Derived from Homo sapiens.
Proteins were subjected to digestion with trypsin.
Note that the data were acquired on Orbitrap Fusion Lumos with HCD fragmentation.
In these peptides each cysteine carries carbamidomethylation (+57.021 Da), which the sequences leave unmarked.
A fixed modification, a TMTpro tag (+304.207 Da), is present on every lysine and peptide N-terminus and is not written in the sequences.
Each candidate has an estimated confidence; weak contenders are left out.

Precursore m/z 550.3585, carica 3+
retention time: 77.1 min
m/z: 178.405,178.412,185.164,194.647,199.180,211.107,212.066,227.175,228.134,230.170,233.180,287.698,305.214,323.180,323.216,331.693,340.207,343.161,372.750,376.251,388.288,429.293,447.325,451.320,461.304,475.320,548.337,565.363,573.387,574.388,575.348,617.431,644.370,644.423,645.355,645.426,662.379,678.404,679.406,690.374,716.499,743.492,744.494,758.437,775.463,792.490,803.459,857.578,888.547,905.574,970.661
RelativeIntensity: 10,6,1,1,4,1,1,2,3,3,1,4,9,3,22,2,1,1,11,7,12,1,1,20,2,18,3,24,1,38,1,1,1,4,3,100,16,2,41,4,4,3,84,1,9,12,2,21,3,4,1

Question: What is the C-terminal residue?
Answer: Residue: lysine (K).

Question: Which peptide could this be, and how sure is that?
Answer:
1. AVVAVLLNNK (99%)

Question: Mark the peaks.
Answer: 451.32 y1, 565.36 y2, 679.41 y3, 340.21 y3^2, 792.49 y4, 905.57 y5, 376.25 b1, 475.32 b2, 574.39 b3, 645.43 b4, 744.49 b5, 857.58 b6, 970.66 b7, 548.34 y2-NH3, 662.38 y3-NH3, 331.69 y3-NH3^2, 775.46 y4-NH3, 888.55 y5-NH3, 447.33 a2, 617.43 a4, 716.50 a5, 199.18 int LL-CO, 227.18 int LL, 228.13 int LN, 305.21 whole tag

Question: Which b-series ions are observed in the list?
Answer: b1, b2, b3, b4, b5, b6 and b7.

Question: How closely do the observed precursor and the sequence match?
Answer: +0.2 ppm, based on a calculated m/z of 550.3584.

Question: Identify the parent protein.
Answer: TGF-beta-activated kinase 1 and MAP3K7-binding protein 1 (TAB1, Q15750), residues 168 to 177.